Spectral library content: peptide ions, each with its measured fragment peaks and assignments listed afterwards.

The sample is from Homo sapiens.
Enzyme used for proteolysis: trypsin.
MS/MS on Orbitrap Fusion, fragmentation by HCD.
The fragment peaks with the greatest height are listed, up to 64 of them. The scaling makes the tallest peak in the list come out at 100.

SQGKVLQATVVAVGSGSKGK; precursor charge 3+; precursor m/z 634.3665
620.337; 100 = y7
790.442; 77 = y9
173.492; 59
448.254; 52 = b9-H2O++
719.405; 49 = y8
889.512; 43 = y10
129.102; 34 = y1-H2O
216.098; 31 = b2
913.512; 29 = b9
260.071; 28
497.787; 28 = b10-H2O++
895.500; 26 = b9-H2O
1012.579; 25 = b10
563.316; 19 = y6
457.260; 17 = b9++
430.201; 14
500.284; 13 = b5
171.138; 13
988.579; 13 = y11
242.060; 12
105.066; 12
332.230; 12 = y3
476.283; 11 = y5
173.129; 11 = internal-TV-CO
602.327; 11 = y7-H2O
143.118; 11 = internal-VA-CO
446.197; 10
613.369; 10 = b6
741.425; 9 = b7
812.465; 9 = b8
434.755; 9
171.113; 9 = internal-VA
372.123; 7
152.057; 7
556.330; 7 = b11++
302.082; 7
506.790; 7 = b10++
434.258; 6
484.291; 6
328.098; 6
772.430; 6 = y9-H2O
173.483; 6
201.124; 6 = internal-TV
189.148; 6
417.208; 6
223.108; 6
396.224; 6
995.575; 6 = b10-H2O M+1
384.160; 6
483.791; 6
545.308; 6
136.076; 6
680.409; 6
445.246; 5
136.062; 5
186.124; 5 = y2-H2O
181.061; 5
360.208; 5 = y8++
474.233; 5
147.113; 5 = y1
1183.690; 5
261.120; 5
616.314; 5
994.565; 5 = b10-H2O
Certainty: 99%